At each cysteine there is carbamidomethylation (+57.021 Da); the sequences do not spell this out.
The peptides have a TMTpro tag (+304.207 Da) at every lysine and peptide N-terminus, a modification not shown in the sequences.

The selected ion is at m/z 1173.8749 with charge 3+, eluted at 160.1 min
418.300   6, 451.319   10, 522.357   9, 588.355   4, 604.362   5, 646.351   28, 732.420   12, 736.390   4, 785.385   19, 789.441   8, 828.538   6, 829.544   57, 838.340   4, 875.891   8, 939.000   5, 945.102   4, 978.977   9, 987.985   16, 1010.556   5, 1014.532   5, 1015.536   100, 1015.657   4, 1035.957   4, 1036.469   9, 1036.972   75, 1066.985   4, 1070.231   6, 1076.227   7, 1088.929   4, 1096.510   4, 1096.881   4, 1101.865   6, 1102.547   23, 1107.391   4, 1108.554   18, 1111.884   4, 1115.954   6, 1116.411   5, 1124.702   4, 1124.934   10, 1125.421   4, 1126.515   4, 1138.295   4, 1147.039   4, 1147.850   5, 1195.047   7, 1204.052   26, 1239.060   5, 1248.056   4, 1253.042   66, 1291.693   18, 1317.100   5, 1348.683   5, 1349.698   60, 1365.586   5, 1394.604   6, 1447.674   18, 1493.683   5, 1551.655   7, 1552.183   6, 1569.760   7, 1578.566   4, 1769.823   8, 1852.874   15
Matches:
#1 LGEQGPEPGPT(ph)PPQT(ph)PT(ph)PPST(ph)PPLAK [probable, 85%]
#2 other [outside chance, 15%]
Mods: phosphorylation on T11, phosphorylation on T15, phosphorylation on T17 and phosphorylation on T21
Matched intensity: 72%
Backbone bonds with an ion: 13 of 25
Source protein: Rho GTPase-activating protein 17 (Arhgap17, Q3UIA2)
Position in protein: 720-745
Organism: Mus musculus
Observed mass: 3518.603 Da
Stretches of unproven order: G2-E3, P6-E7, P8-T11, P12-Q14, P16-T17, P18-S20, P22-L24
Fragment ions: b1 at 418.300, y1 at 451.319, y2 at 522.357, b3 at 604.362, y9++ at 646.351, b4 at 732.420, y11-H3PO4++ at 736.390, y11++ at 785.385, b5 at 789.441, y5 at 829.544, y12++ at 875.891, y15-H3PO4++ at 987.985, y6 at 1010.556, b7 at 1015.536, y15++ at 1036.972, y19-H3PO4++ at 1204.052, y19++ at 1253.042, y9 at 1291.693, y21-H3PO4++ at 1317.100, b11-H3PO4 at 1349.698, y22++ at 1394.604, b11 at 1447.674, y25++ at 1551.655, y11 at 1569.760, b15-H3PO4 at 1852.874

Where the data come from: The sample was obtained from Mus musculus. Sample conditions: material: bone marrow-derived macrophages. The peptides result from digestion with trypsin. The spectra come from Orbitrap Eclipse, and fragmentation was by CID.